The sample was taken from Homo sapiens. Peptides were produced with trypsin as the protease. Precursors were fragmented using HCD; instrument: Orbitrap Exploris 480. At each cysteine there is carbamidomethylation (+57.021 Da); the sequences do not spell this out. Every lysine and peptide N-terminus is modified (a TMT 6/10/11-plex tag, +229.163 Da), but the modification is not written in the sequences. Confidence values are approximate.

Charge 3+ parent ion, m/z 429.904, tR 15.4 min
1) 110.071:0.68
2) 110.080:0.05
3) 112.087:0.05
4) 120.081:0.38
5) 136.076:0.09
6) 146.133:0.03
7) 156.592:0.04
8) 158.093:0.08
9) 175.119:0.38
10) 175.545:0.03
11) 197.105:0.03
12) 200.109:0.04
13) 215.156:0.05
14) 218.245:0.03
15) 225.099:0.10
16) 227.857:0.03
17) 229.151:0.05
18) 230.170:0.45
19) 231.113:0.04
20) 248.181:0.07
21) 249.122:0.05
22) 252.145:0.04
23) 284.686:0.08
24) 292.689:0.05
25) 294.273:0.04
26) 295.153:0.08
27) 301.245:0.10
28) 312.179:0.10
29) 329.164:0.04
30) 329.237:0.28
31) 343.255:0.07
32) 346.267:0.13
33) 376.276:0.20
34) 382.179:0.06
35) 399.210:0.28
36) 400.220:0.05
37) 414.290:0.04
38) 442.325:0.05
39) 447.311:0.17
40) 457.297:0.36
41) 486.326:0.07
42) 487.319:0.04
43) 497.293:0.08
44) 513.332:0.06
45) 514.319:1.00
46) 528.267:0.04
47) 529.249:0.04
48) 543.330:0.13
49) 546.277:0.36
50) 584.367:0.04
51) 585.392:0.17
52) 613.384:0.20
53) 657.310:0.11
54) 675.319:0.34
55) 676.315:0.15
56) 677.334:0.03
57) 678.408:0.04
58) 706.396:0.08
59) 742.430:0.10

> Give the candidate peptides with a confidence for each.
VQGVEFSHR
Probability correct: 99%
Other candidates: none found

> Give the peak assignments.
175.119 y1 | 312.179 y2 | 156.592 y2++ | 399.210 y3 | 200.109 y3++ | 546.277 y4 | 675.319 y5 | 329.237 b1 | 457.297 b2 | 514.319 b3 | 613.384 b4 | 742.430 b5 | 158.093 y1-NH3 | 295.153 y2-NH3 | 382.179 y3-NH3 | 528.267 y4-H2O | 529.249 y4-NH3 | 657.310 y5-H2O | 497.293 b3-NH3 | 301.245 a1 | 486.326 a3 | 585.392 a4 | 197.105 int. SH-CO | 225.099 int. SH | 110.071 Imm-H | 112.087 Imm-R-NH3 | 120.081 Imm-F | 230.170 whole tag

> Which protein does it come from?
Apolipoprotein B-100 (APOB, P04114), residues 1859 to 1867.

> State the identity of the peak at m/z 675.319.
The ion observed at m/z 675.319 is y5. It represents the last 5 residues (EFSHR), charge 1+.